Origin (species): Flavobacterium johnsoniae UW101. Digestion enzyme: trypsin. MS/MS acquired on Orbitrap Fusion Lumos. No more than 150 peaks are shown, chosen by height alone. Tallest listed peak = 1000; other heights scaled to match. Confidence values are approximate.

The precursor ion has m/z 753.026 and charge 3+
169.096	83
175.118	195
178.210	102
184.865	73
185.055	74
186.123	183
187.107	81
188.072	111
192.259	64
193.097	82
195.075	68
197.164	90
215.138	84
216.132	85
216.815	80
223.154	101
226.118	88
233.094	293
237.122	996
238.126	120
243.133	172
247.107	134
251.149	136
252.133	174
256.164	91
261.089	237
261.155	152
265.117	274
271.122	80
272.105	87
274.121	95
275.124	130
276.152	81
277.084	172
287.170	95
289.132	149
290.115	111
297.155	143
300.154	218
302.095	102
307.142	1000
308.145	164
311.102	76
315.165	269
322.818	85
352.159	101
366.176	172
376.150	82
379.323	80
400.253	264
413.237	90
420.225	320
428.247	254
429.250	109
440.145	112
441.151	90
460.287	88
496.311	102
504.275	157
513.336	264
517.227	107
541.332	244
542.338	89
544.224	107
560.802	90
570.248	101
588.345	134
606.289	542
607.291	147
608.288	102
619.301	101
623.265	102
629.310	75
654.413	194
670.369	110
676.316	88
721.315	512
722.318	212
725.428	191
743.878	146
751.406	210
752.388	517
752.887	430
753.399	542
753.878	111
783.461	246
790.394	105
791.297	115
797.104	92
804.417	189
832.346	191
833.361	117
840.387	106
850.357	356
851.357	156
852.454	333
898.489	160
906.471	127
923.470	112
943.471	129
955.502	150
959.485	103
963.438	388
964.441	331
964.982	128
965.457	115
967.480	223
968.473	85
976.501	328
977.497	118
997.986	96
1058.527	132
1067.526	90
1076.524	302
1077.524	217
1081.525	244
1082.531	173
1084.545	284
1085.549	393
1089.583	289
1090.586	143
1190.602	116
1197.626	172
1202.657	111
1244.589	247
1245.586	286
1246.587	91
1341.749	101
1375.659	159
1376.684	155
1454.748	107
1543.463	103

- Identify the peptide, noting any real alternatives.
  TYM[+15.9949]EYVDHLIATGKDDKNK
Confidence: 99%

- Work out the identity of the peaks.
  261.155 (y_2+) | 504.275 (y_4+) | 619.301 (y_5+) | 804.417 (y_7+) | 976.501 (y_9+) | 1089.583 (y_10+) | 1202.657 (y_11+) | 670.369 (y_12++) | 1454.748 (y_13+) | 923.470 (y_16++) | 265.117 (b_2+) | 247.107 (b_2-H2O+) | 237.122 (a_2+) | 238.126 (a_2+ iso1) | 977.497 (y_9+ iso1) | 1090.586 (y_10+ iso1)

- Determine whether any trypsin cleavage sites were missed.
  Total missed: 2 (after K14 and K17).

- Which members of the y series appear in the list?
  y2, y4, y5, y7, y9, y10, y11, y12, y13 and y16.

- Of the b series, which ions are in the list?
  b2.